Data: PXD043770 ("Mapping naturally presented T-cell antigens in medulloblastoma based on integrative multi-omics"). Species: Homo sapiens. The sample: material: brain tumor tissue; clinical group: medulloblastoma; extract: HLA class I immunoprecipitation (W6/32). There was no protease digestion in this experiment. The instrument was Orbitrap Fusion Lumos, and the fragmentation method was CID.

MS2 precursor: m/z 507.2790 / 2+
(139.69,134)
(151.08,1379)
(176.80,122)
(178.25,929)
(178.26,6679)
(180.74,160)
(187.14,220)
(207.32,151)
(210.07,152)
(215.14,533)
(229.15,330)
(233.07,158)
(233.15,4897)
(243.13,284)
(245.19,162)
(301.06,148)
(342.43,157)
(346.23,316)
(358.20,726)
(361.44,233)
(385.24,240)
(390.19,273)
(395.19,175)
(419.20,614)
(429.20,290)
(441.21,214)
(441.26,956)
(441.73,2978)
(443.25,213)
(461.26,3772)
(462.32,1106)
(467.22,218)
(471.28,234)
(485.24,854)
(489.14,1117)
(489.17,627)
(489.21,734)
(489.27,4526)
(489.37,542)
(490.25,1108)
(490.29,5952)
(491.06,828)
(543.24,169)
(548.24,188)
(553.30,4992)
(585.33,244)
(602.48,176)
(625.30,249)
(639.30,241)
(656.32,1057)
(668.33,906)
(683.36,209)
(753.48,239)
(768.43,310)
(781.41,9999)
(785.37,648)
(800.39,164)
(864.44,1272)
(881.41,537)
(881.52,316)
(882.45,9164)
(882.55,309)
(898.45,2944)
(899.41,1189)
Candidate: IPENVDITL
Est. probability: 0.45
Other possibilities: LENPVDITL - 0.40
Marked peaks, taking the likeliest candidate: 215.14 = y2-H2O; 233.15 = y2; 346.23 = y3; 443.25 = y4-H2O; 461.26 = y4; 553.30 = b5; 668.33 = b6; 781.41 = b7; 864.44 = b8-H2O; 882.45 = b8